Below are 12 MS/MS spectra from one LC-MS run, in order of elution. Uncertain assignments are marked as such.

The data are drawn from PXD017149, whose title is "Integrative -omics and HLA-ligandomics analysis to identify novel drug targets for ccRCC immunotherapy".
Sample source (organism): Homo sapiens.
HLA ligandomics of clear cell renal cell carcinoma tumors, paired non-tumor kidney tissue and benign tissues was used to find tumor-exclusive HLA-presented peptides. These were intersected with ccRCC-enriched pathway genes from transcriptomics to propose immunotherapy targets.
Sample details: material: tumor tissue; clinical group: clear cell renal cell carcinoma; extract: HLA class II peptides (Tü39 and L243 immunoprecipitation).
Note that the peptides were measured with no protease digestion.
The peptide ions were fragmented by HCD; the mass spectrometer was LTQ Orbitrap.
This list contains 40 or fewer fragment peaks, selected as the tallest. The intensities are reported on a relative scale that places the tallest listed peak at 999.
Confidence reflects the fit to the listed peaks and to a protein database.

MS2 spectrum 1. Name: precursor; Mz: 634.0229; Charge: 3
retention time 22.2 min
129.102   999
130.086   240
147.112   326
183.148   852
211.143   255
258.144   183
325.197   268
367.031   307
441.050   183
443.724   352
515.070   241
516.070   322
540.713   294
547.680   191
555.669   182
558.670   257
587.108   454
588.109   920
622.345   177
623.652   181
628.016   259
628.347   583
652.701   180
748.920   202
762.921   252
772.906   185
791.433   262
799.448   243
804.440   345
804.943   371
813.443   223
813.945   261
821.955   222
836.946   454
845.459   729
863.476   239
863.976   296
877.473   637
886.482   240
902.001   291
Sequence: PISGGGYRARPAKAAATQK (confidence 90%)
Formula: C82H138N28O24
Monoisotopic mass: 1899.0439 Da
Precursor error: +1.6 ppm
Protein: Fibrinogen beta chain (FGB, P02675)
Position in protein: 65-83
Measured neutral mass: 1899.047 Da
Peak labels: 147.112 -> y1 +K; 845.459 -> y17^2+; 902.001 -> y18^2+ +I; 211.143 -> b2 +PI; 762.921 -> b16^2+; 813.443 -> b17^2+ +T; 877.473 -> b18^2+ +Q; 129.102 -> y1-H2O; 130.086 -> y1-NH3; 258.144 -> y2-NH3; 836.946 -> y17-NH3^2+; 804.440 -> b17-H2O^2+; 183.148 -> a2; 628.016 -> precursor-H2O^3+; 628.347 -> precursor-NH3^3+; 325.197 -> internal ARP; 804.943 -> b17-H2O^2+ isotope; 813.945 -> b17^2+ isotope

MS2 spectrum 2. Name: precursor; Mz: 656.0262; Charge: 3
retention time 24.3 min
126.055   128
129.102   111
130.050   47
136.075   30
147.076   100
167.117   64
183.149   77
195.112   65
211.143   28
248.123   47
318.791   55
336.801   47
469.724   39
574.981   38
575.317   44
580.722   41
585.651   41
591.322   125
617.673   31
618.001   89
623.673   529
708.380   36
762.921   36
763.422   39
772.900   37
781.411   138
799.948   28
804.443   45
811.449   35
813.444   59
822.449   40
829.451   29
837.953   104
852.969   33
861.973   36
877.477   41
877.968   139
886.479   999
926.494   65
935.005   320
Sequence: PPPISGGGYRARPAKAAATQ (confidence 90%)
Formula: C86H140N28O25
Monoisotopic mass: 1965.0544 Da
Precursor error: +1.2 ppm
Protein: Fibrinogen beta chain (FGB, P02675)
Position in protein: 63-82
Measured neutral mass: 1965.057 Da
Peak labels: 147.076 -> y1 +Q; 248.123 -> y2 +T; 781.411 -> y16^2+; 837.953 -> y17^2+ +I; 886.479 -> y18^2+ +P; 591.322 -> y18^3+; 935.005 -> y19^2+ +P; 623.673 -> y19^3+; 195.112 -> b2 +PP; 130.050 -> y1-NH3; 772.900 -> y16-NH3^2+; 877.477 -> y18-H2O^2+; 877.968 -> y18-NH3^2+; 926.494 -> y19-NH3^2+; 167.117 -> a2; 183.149 -> internal PI-CO; 211.143 -> internal PI; 136.075 -> Imm-Y

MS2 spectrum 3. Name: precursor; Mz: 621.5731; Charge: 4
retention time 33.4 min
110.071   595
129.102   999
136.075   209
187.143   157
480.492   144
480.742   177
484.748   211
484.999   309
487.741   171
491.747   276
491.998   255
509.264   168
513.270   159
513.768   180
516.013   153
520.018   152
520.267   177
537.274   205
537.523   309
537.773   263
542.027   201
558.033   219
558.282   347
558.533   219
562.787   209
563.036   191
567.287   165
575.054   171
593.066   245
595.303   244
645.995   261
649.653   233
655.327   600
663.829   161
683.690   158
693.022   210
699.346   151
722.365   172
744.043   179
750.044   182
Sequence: KENGGARLAEYHAKATEHLSTLS (confidence 90%)
Formula: C106H171N33O36
Monoisotopic mass: 2482.2564 Da
Precursor error: +2.8 ppm
Protein: Apolipoprotein A-I (APOA1, P02647)
Position in protein: 206-228
Measured neutral mass: 2482.263 Da
Peak labels: 513.768 -> b10^2+; 595.303 -> b11^2+ +Y; 663.829 -> b12^2+ +H; 699.346 -> b13^2+ +A; 509.264 -> b14^3+ +K; 655.327 -> b18^3+; 693.022 -> b19^3+ +L; 110.071 -> Imm-H; 136.075 -> Imm-Y

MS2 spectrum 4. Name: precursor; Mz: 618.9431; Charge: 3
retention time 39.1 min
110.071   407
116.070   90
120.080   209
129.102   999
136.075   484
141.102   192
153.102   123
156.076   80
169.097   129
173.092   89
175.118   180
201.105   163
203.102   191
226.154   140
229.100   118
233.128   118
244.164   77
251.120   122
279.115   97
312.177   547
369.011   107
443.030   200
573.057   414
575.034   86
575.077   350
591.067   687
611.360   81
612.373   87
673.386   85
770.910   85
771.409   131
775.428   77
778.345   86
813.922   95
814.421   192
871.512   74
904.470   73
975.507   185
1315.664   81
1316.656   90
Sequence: APMFVM[Oxidation]GVNHEKYDNS (confidence 55%); else APM[Oxidation]FVMGVNHEKYDNS (confidence 5%)
Measured neutral mass: 1853.807 Da
Peak labels for the leading candidate: 778.345 -> y13^2+; 169.097 -> b2 +AP; 141.102 -> a2; 110.071 -> Imm-H; 120.080 -> Imm-F; 136.075 -> Imm-Y

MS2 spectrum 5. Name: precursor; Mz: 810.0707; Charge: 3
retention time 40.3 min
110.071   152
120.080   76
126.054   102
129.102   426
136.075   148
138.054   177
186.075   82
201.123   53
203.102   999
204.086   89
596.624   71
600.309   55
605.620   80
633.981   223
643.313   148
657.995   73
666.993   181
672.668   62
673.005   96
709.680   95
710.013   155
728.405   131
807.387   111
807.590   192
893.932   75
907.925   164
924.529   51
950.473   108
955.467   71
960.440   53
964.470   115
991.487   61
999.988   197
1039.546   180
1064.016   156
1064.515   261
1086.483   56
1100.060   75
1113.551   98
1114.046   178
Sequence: LDNTRKPVDEYKDCHLAQVPS (confidence 90%)
Formula: C104H166N30O35S
Monoisotopic mass: 2427.1853 Da
Precursor error: +2.1 ppm
Protein: Serotransferrin (TF, P02787)
Position in protein: 247-267
Measured neutral mass: 2427.190 Da
Peak labels: 203.102 -> y2 +PS; 600.309 -> b5; 728.405 -> b6 +K; 924.529 -> b8 +PV; 1039.546 -> b9 +D; 907.925 -> b15^2+; 964.470 -> b16^2+ +L; 999.988 -> b17^2+ +A; 1064.016 -> b18^2+ +Q; 1113.551 -> b19^2+ +V; 955.467 -> b16-H2O^2+; 201.123 -> a2; 110.071 -> Imm-H; 136.075 -> Imm-Y; 1064.515 -> b18^2+ isotope; 1114.046 -> b19^2+ isotope

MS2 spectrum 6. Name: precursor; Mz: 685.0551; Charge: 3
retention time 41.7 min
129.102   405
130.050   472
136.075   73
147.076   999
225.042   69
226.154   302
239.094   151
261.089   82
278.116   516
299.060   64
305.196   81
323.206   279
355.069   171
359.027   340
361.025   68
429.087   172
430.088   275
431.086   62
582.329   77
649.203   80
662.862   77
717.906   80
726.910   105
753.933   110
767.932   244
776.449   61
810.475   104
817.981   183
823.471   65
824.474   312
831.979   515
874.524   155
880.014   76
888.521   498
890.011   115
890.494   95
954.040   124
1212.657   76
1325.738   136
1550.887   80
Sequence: KPPKPVSKMRMATPLLMQ (confidence 90%)
Formula: C91H161N25O22S3
Monoisotopic mass: 2052.1410 Da
Precursor error: +1.2 ppm
Protein: HLA class II histocompatibility antigen gamma chain (CD74, P04233)
Position in protein: 99-116
Measured neutral mass: 2052.143 Da
Peak labels: 147.076 -> y1 +Q; 278.116 -> y2 +M; 226.154 -> b2 +KP; 323.206 -> b3 +P; 726.910 -> b13^2+; 831.979 -> b15^2+ +PL; 888.521 -> b16^2+ +L; 954.040 -> b17^2+ +M; 130.050 -> y1-NH3; 261.089 -> y2-NH3; 305.196 -> b3-H2O; 717.906 -> b13-H2O^2+; 823.471 -> b15-NH3^2+; 880.014 -> b16-NH3^2+

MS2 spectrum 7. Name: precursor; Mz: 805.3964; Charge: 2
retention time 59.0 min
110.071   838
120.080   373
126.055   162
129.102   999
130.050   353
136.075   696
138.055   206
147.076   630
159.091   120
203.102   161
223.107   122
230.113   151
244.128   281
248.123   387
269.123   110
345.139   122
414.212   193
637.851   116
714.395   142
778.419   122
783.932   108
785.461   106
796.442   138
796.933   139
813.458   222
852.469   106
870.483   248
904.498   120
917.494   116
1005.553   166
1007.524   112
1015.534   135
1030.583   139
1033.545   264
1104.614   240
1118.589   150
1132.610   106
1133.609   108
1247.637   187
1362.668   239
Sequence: EPRFIAVGYVDDTQ (confidence 99%)
Formula: C72H108N18O24
Monoisotopic mass: 1608.7784 Da
Precursor error: -0.1 ppm
Protein: HLA class I histocompatibility antigen, A alpha chain (HLA-A, P04439)
Position in protein: 43-56
Measured neutral mass: 1608.778 Da
Peak labels: 147.076 -> y1 +Q; 248.123 -> y2 +T; 714.395 -> b6; 813.458 -> b7 +V; 870.483 -> b8 +G; 1033.545 -> b9 +Y; 1132.610 -> b10 +V; 1247.637 -> b11 +D; 1362.668 -> b12 +D; 130.050 -> y1-NH3; 230.113 -> y2-H2O; 345.139 -> y3-H2O; 852.469 -> b8-H2O; 1015.534 -> b9-H2O; 785.461 -> a7; 1005.553 -> a9; 1104.614 -> a10; 120.080 -> Imm-F; 136.075 -> Imm-Y; 1133.609 -> b10 isotope

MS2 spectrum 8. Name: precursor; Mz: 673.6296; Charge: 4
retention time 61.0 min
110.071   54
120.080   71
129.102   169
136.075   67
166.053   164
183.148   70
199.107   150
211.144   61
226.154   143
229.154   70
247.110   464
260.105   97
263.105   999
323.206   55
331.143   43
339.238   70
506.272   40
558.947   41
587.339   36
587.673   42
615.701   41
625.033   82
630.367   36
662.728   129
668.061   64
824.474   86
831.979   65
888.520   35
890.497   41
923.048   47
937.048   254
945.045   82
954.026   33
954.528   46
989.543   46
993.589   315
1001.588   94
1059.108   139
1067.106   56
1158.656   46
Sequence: LPKPPKPVSKMRMATPLLMQALPM[Oxidation] (confidence 90%)
Formula: C121H211N31O29S4
Monoisotopic mass: 2690.4872 Da
Precursor error: +0.8 ppm
Protein: HLA class II histocompatibility antigen gamma chain (CD74, P04233)
Position in protein: 97-120
Measured neutral mass: 2690.489 Da
Peak labels: 166.053 -> y1 +M[Oxidation]; 263.105 -> y2 +P; 211.144 -> b2 +LP; 339.238 -> b3 +K; 831.979 -> b15^2+; 587.339 -> b16^3+ +P; 937.048 -> b17^2+ +L; 625.033 -> b17^3+; 993.589 -> b18^2+ +L; 662.728 -> b18^3+; 1059.108 -> b19^2+ +M; 1158.656 -> b21^2+ +QA; 199.107 -> y2-CH4SO; 183.148 -> a2; 226.154 -> internal PK; 260.105 -> internal MQ; 323.206 -> internal PKP; 331.143 -> internal MQA; 587.673 -> b16^3+ isotope

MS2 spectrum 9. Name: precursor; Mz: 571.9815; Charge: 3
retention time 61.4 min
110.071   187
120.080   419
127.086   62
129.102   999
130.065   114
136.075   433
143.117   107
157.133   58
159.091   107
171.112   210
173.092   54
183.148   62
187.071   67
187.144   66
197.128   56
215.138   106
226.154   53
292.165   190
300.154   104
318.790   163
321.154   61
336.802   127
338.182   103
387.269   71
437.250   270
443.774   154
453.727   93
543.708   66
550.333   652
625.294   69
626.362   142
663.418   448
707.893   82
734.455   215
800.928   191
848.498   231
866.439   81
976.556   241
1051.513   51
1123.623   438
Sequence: LGEYKFQNALLVRY (confidence 99%)
Formula: C81H124N20O21
Monoisotopic mass: 1712.9250 Da
Precursor error: -1.4 ppm
Protein: Albumin (ALB, P02768)
Position in protein: 422-435
Measured neutral mass: 1712.923 Da
Peak labels: 338.182 -> y2 +RY; 437.250 -> y3 +V; 550.333 -> y4 +L; 663.418 -> y5 +L; 734.455 -> y6 +A; 848.498 -> y7 +N; 976.556 -> y8 +Q; 1123.623 -> y9 +F; 626.362 -> y10^2+ +K; 707.893 -> y11^2+ +Y; 800.928 -> y13^2+ +GE; 171.112 -> b2 +LG; 300.154 -> b3 +E; 866.439 -> b7; 1051.513 -> b9 +NA; 321.154 -> y2-NH3; 143.117 -> a2; 187.071 -> internal GE; 292.165 -> internal YK; 120.080 -> Imm-F; 136.075 -> Imm-Y

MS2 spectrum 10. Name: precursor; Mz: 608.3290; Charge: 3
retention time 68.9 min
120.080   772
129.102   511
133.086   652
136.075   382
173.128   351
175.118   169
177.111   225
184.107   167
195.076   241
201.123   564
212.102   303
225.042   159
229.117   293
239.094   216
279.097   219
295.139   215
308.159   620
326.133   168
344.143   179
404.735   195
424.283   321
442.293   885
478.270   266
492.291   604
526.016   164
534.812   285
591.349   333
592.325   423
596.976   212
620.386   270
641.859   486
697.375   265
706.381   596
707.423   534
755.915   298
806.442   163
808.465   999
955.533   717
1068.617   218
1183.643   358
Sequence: NPTVEVDLFTSKGLFR (confidence 99%)
Formula: C83H131N21O25
Monoisotopic mass: 1821.9625 Da
Precursor error: +1.5 ppm
Protein: Alpha-enolase (ENO1, P06733)
Position in protein: 17-32
Measured neutral mass: 1821.965 Da
Peak labels: 175.118 -> y1 +R; 492.291 -> y4 +GLF; 620.386 -> y5 +K; 707.423 -> y6 +S; 808.465 -> y7 +T; 404.735 -> y7^2+; 955.533 -> y8 +F; 478.270 -> y8^2+; 1068.617 -> y9 +L; 534.812 -> y9^2+; 1183.643 -> y10 +D; 592.325 -> y10^2+; 641.859 -> y11^2+ +V; 706.381 -> y12^2+ +E; 755.915 -> y13^2+ +V; 806.442 -> y14^2+ +T; 212.102 -> b2 +NP; 697.375 -> y12-H2O^2+; 195.076 -> b2-NH3; 295.139 -> b3-H2O; 184.107 -> a2; 173.128 -> internal TV-CO; 201.123 -> internal TV; 229.117 -> internal VE; 326.133 -> internal EVD-H2O; 344.143 -> internal EVD; 120.080 -> Imm-F

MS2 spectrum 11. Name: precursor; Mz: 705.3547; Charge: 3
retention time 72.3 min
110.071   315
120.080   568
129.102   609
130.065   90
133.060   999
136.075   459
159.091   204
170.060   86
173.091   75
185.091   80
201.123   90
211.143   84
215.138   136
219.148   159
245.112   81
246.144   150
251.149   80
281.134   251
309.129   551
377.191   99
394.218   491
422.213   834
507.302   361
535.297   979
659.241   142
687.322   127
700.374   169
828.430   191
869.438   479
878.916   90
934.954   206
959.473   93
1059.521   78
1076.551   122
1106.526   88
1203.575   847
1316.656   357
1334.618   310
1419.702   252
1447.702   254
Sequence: GGGHILPYDQPLRAFDMIN (confidence 90%)
Formula: C95H144N26O27S
Monoisotopic mass: 2113.0415 Da
Precursor error: +0.4 ppm
Protein: Probable serine carboxypeptidase CPVL (CPVL, Q9H3G5)
Position in protein: 445-463
Measured neutral mass: 2113.042 Da
Peak labels: 133.060 -> y1 +N; 246.144 -> y2 +I; 1076.551 -> y9; 309.129 -> b4; 422.213 -> b5 +I; 535.297 -> b6 +L; 869.438 -> b16^2+; 934.954 -> b17^2+ +M; 1059.521 -> y9-NH3; 281.134 -> a4; 394.218 -> a5; 507.302 -> a6; 211.143 -> internal LP; 251.149 -> internal HI; 700.374 -> internal PLRAFD; 110.071 -> Imm-H; 120.080 -> Imm-F; 136.075 -> Imm-Y

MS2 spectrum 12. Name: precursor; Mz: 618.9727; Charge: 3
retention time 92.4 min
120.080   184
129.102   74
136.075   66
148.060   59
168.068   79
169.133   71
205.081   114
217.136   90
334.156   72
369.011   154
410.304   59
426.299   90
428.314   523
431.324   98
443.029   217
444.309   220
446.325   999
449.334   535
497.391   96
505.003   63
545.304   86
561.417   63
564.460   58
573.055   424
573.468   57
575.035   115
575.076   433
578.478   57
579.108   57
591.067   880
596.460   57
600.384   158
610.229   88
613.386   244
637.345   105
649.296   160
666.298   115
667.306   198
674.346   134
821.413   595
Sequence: IMNSFVNDIFERIAGE (confidence 90%)
Formula: C82H127N21O26S
Monoisotopic mass: 1853.8982 Da
Precursor error: -1.0 ppm
Measured neutral mass: 1853.896 Da
Peak labels: 148.060 -> y1 +E; 205.081 -> y2 +G; 545.304 -> y5 +RIA; 674.346 -> y6 +E; 821.413 -> y7 +F; 217.136 -> a2; 120.080 -> Imm-F